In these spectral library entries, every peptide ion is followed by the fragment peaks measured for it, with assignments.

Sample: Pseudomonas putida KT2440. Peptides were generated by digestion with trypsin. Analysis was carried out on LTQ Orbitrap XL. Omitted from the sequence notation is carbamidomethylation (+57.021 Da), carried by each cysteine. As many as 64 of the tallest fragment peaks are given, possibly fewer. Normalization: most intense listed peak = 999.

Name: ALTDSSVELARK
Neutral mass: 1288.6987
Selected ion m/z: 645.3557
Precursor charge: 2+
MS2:
129.102:386 "y1-H2O+"
157.133:999 "a2+"
185.128:692 "b2+"
185.164:108
200.139:243
228.134:194
299.169:107
445.255:50 "y8++"
480.726:188
517.223:220
531.219:104
553.296:528 "y10++"
616.375:177 "y5+"
636.353:123 "prec-H2O++"
715.444:101 "y6+"
802.467:130 "y7+"
889.509:302 "y8+"
1004.535:304 "y9+"
1105.584:447 "y10+"
1175.475:864
Probability correct: 0.99

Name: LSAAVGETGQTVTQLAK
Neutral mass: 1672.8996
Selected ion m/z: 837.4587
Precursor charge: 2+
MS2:
183.114:26 "b2-H2O+"
210.025:124
218.150:31 "y2+"
230.113:177 "int(QT)"
254.150:310 "b3-H2O+"
272.159:197 "b3+"
311.171:29 "int(QTV-H2O)"
315.204:107 "a4+"
329.181:216 "int(QTV)"
343.197:432 "b4+"
414.269:60 "a5+"
442.266:96 "b5+"
560.336:174 "y5+"
760.462:56 "y7+"
945.534:260 "y9+"
1046.584:279 "y10+"
1175.633:102 "y11+"
1232.646:999 "y12+"
1331.708:211 "y13+"
Probability correct: 0.99

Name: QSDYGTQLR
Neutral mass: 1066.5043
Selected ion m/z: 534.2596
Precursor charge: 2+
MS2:
84.045:94 "imm Q-NH3"
86.097:145 "imm L/I"
88.040:85 "imm D"
101.071:61 "a1+"
129.102:103
136.076:999 "imm Y"
171.076:61
175.118:193 "y1+"
199.070:54 "b2-NH3+"
210.025:63
251.101:102
288.203:84 "y2+"
313.115:25 "b3-H2O+"
323.029:136
416.261:103 "y3+"
517.309:153 "y4+"
525.253:510 "prec-H2O++"
556.322:101 "y5-H2O+"
574.330:897 "y5+"
620.325:96
737.396:283 "y6+"
852.419:193 "y7+"
939.450:25 "y8+"
Probability correct: 0.99

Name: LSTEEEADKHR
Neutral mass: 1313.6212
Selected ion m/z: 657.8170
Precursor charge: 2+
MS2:
129.102:132
173.128:141 "a2+"
175.119:590 "y1+"
201.123:63 "b2+"
284.163:138 "b3-H2O+"
312.179:383 "y2+"
425.711:145
440.272:411 "y3+"
444.153:349
548.753:437 "y9-H2O++"
557.761:999 "y9++"
592.267:65 "y10-H2O++"
601.274:964 "y10++"
626.332:292 "y5+"
648.810:236 "prec-H2O++"
755.381:258 "y6+"
884.415:421 "y7+"
1013.467:350 "y8+"
1114.502:65 "y9+"
Probability correct: 0.99